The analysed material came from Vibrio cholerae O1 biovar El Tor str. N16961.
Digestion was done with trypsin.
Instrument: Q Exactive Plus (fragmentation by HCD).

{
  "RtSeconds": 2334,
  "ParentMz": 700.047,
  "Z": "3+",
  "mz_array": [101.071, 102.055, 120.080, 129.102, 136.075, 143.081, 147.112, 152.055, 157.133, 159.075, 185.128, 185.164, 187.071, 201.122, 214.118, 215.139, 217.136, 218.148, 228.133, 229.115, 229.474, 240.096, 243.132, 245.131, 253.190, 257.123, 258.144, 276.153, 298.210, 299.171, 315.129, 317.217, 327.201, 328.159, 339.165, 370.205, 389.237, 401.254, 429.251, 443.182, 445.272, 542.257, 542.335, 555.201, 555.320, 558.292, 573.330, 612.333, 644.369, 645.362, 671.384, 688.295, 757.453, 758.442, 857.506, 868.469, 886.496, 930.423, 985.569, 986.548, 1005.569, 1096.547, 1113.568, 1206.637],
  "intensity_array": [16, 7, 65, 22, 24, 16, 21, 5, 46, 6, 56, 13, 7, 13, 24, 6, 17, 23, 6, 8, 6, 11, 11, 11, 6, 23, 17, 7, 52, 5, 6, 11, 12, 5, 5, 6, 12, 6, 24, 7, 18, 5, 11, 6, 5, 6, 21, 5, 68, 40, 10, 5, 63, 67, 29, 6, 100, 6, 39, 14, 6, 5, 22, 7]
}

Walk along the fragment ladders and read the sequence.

For precursor m/z 700.047 and charge 3+: neutral mass 2097.119 Da.

Starting from water plus a proton (19.018), the y series reads from the C-terminus:
y1 147.112: +128.094 = K
y2 218.148: +71.036 = A
y3 317.217: +99.069 = V
y4 445.272: +128.055 = Q
y5 573.330: +128.058 = Q
y6 644.369: +71.039 = A
y7 757.453: +113.084 = L/I
y8 886.496: +129.043 = E
y9 985.569: +99.073 = V
Step from the final y ion to the whole peptide (MH+): 1112.56 = residues not identified by this step

From a start of one proton (1.007), the b ions read from the N-terminal end:
b2 185.128: +184.121 = tentatively A + L/I, order unknown
b3 298.210: +113.082 = L/I
b4 429.251: +131.041 = M
b5 542.335: +113.084 = L/I
b6 671.384: +129.049 = E

b 671.384 plus y 985.569 differs from the neutral mass plus two protons by 442.18 = residues not identified by this step

So far the sequence reads (184.121 Da)LMLE(442.18 Da)VELAQQVAK, with masses in place of the unread parts. I and L are not distinguished.

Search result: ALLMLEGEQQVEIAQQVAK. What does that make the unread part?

AL weighs 184.121, for the gap of 184.121.
GEQQ weighs 442.181, for the gap of 442.18.
Whole peptide: calculated 2097.114 Da, measured 2097.119.

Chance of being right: 0.99
Interpreted peaks: 101.07: imm Q, 102.06: imm E, 129.10: y1-H2O, 147.11: y1, 157.13: a2, 159.08: int EG-CO, 185.13: b2, 187.07: int EG, 201.12: y2-NH3, 215.14: int LE-CO, 217.14: int LM-CO, 218.15: y2, 228.13: int QV, 243.13: int LE, 245.13: int LM, 257.12: int QQ, 298.21: b3, 299.17: int QVA, 315.13: int GEQ, 317.22: y3, 328.16: int AQQ, 401.25: a4, 429.25: b4, 445.27: y4, 542.34: b5, 573.33: y5, 612.33: y11-H2O^2+, 644.37: y6, 671.38: b6, 757.45: y7, 886.50: y8, 985.57: y9